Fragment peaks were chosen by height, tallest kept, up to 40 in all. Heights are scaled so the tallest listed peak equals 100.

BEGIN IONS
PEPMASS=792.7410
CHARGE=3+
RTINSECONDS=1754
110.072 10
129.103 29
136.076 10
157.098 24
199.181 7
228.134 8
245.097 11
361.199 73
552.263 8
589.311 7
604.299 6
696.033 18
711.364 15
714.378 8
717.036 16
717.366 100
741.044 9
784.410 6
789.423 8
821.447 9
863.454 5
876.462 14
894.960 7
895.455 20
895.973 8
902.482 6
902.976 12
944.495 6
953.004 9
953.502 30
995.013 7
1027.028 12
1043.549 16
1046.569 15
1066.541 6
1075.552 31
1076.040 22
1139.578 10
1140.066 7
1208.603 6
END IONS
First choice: VGAPM[+15.9949]TYTIHDKGLSTVIDWR [fairly confident, 90%]
Calculated mass: 2375.1944 Da
Precursor mass error: +2.9 ppm
Matched intensity: 40%
Bonds covered: 9 of 20
Organism: Methanococcus maripaludis
Measured neutral mass: 2375.201 Da
Order not shown by the fragments: V1-G2, P4-M5, Y7-K12, G13-L14, T16-V17, I18-D19, W20-R21
Labelled peaks:
mz,ion
110.072,Imm-H
129.103,a2
136.076,Imm-Y
157.098,b2
228.134,b3
361.199,y2
589.311,y4
717.036,y18+++
789.423,y6
876.462,y7
902.482,y15++
902.976,y15++ isotope
944.495,y16-NH3++
953.004,y16++
1046.569,y9
1066.541,y18-NH3++

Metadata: Species listed for the study: Nitratidesulfovibrio vulgaris str. Hildenborough and Methanococcus maripaludis S2. Sample conditions: treatment: monoculture; material: whole cells; medium: CCMA medium, anaerobic, 37 °C; time: stationary phase. The peptides result from digestion with trypsin. Precursors were fragmented using HCD; instrument: Orbitrap Exploris 480.